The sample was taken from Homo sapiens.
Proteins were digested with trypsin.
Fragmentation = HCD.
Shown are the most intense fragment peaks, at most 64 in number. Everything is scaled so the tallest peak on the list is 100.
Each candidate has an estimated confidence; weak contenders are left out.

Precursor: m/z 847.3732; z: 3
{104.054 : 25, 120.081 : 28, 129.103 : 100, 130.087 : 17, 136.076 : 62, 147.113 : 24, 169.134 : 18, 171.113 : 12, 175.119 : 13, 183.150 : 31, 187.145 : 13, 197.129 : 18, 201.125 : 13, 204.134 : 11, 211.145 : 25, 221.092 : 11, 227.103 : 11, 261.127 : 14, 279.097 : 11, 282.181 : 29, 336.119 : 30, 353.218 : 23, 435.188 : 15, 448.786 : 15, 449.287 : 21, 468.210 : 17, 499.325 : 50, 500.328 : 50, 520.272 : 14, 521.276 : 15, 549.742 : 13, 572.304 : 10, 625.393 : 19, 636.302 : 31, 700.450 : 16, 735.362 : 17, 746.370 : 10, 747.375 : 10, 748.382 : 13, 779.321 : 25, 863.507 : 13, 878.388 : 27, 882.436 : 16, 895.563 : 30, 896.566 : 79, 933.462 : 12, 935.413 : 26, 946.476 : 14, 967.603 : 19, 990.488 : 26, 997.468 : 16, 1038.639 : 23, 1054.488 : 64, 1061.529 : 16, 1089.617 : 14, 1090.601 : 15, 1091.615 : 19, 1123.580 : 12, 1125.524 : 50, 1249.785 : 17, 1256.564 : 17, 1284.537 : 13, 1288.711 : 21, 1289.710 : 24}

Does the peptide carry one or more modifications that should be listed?
Yes, the peptide is modified: oxidation on M2 and oxidation on M20.

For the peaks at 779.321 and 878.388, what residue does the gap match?
Gap 99.067: valine (V), residue mass 99.068.

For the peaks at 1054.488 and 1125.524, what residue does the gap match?
Taking the difference yields 71.036, in agreement with alanine (A), residue mass 71.037.

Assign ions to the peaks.
147.113 y1; 636.302 y5; 735.362 y6; 882.436 y7; 997.468 y8; 1054.488 y9; 1125.524 y10; 1256.564 y11; 261.127 b2; 779.321 b7; 878.388 b8; 935.413 b9; 1284.537 b12; 129.103 y1-H2O; 130.087 y1-NH3; 572.304 y5-CH4SO; 933.462 y8-CH4SO; 990.488 y9-CH4SO; 1061.529 y10-CH4SO; 197.129 b2-CH4SO; 336.119 internal GYD; 435.188 internal VGYD; 104.054 immonium M; 120.081 immonium F; 136.076 immonium Y

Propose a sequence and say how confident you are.
IM[+15.9949]QSSSEVGYDAMAGDFVNM[+15.9949]VEK
Conf.: confident

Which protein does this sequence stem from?
60 kDa heat shock protein, mitochondrial (HSPD1, P10809), residues 494 to 516.